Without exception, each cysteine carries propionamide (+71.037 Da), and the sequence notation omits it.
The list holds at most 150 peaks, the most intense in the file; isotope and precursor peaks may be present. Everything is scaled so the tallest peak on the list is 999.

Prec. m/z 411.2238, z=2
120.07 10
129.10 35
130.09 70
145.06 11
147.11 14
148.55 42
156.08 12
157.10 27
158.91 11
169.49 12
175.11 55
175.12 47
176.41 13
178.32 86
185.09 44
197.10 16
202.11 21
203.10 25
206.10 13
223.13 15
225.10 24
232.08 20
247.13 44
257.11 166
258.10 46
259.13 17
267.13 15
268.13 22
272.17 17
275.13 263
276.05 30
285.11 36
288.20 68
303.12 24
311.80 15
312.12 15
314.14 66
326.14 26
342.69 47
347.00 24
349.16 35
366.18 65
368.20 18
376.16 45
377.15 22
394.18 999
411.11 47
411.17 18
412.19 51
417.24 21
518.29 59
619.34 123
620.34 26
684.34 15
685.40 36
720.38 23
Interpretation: TTTTERI (good, 90%)
Chemical formula: C33H60N10O14; Calculated monoisotopic mass: 820.4290 Da; Mass error: +4.9 ppm; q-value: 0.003; Observed mass: 820.433 Da; Cleavage: one end was not made by the enzyme; Stretches of unproven order: R6-I7
Peaks accounted for:
  175.11 a2
  185.09 b2-H2O
  203.10 b2
  288.20 y2
  417.24 y3
  518.29 y4
  619.34 y5
  620.34 y5 isotope

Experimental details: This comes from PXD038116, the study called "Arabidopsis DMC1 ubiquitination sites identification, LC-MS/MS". Experimental condition: organism: Arabidopsis thaliana; material: recombinant DMC1 protein purified from Escherichia coli; treatment: in vitro ubiquitination assay. The peptides come from proteins digested with trypsin. Spectrometer: Orbitrap Fusion Lumos.